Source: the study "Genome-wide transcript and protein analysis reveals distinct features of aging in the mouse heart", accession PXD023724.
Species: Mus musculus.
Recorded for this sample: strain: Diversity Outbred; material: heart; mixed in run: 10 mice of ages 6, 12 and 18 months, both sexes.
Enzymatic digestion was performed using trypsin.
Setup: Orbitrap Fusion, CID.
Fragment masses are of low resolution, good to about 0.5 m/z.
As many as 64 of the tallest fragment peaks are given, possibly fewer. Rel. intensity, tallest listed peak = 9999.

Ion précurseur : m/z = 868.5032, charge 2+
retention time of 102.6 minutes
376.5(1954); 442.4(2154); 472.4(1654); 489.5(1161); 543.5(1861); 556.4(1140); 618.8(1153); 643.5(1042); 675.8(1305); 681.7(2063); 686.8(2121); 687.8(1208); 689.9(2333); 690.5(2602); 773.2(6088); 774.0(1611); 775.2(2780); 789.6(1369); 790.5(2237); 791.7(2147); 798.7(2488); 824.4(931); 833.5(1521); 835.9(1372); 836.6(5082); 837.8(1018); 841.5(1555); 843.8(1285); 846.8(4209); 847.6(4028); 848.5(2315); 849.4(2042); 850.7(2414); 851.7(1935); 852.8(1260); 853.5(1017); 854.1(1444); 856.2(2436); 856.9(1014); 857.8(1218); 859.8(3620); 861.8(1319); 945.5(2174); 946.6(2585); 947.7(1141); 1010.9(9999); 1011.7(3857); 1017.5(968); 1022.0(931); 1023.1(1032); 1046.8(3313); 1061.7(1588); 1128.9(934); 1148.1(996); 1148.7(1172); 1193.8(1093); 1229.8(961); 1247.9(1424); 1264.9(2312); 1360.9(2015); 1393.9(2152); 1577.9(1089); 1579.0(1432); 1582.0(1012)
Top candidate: (tmt)-LEAFGQGESVLK(tmt) (prob. 0.99)
Molecular formula: C73[13C]8H132N16[15N]2O23; Theoretical neutral mass: 1734.9922 Da; Precursor mass error: -0.2 ppm; Share of listed intensity explained: 22%; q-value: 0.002; Order not fixed by the main ion series: G5-E8
Assignments: 859.8 = parent-H2O^2 | 1046.8 = y8 | 690.5 = b4 | 1264.9 = y10 | 1393.9 = y11 | 1360.9 = b11 | 376.5 = y1 | 543.5 = b3 | 472.4 = b2 | 1061.7 = b8 | 1247.9 = b10 | 1148.7 = b9 | 489.5 = y2 | 1193.8 = y9 | 1229.8 = b10-H2O